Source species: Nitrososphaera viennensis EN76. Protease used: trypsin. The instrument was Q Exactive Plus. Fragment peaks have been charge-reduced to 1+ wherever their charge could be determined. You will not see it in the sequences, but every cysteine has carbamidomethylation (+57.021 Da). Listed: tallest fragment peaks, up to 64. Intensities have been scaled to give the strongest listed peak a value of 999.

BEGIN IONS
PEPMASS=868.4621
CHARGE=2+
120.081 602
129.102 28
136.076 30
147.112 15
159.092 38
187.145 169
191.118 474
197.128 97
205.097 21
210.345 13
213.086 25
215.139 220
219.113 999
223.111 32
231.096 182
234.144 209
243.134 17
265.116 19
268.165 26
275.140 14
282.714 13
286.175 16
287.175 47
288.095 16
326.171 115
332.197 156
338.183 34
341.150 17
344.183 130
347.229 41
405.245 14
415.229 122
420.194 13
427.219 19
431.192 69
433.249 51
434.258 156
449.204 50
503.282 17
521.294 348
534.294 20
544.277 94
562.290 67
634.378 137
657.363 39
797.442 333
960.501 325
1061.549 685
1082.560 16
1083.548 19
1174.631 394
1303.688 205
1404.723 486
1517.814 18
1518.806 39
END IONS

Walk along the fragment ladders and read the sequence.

Charge 2+ and m/z 868.4621 put the neutral mass of the precursor at 1734.910 Da.

The y series goes from the C-terminus, and its starting value is water plus a proton (19.018):
y1 147.112: +128.094 = K
y2 234.144: +87.032 = S
y3 347.229: +113.085 = L/I
y4 434.258: +87.029 = S
y5 521.294: +87.036 = S
y6 634.378: +113.084 = L/I
y7 797.442: +163.064 = Y
y8 960.501: +163.059 = Y
y9 1061.549: +101.048 = T
y10 1174.631: +113.082 = L/I
y11 1303.688: +129.057 = E
y12 1404.723: +101.035 = T
y13 1517.814: +113.091 = L/I
Delta mass, final y ion to intact peptide (MH+): 218.10 = perhaps A + F (order unknown)

Here is the b series, read from the N-terminus and starting from a proton (1.007):
b2 219.113: +218.106 = perhaps A + F (order unknown)
b3 332.197: +113.084 = L/I
b4 433.249: +101.052 = T
b5 562.290: +129.041 = E

So far the sequence reads <218.106>LTELTYYLSSLSK, with masses in place of the unread parts. I and L are not distinguished.

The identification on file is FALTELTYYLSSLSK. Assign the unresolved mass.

218.106 = FA (calculated 218.106)
Whole peptide: calculated 1734.908 Da, measured 1734.910.

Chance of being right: 0.99
Fragment annotation: y1 (147.112) | y2 (234.144) | y3 (347.229) | y4 (434.258) | y5 (521.294) | y6 (634.378) | y7 (797.442) | y8 (960.501) | y9 (1061.549) | y10 (1174.631) | y11 (1303.688) | y12 (1404.723) | y13 (1517.814) | b2 (219.113) | b3 (332.197) | b4 (433.249) | b5 (562.290) | y1-H2O (129.102) | y5-H2O (503.282) | b4-H2O (415.229) | b5-H2O (544.277) | b6-H2O (657.363) | a2 (191.118) | a5 (534.294) | int(LT-CO) (187.145) | int(LT-H2O) (197.128) | int(TE-H2O) (213.086) | int(LT) (215.139) | int(TE) (231.096) | int(EL) (243.134) | int(TY) (265.116) | int(ALT-H2O) (268.165) | int(ALT) (286.175) | int(LTE-H2O) (326.171) | int(LTE) (344.183) | imm(F) (120.081) | imm(Y) (136.076)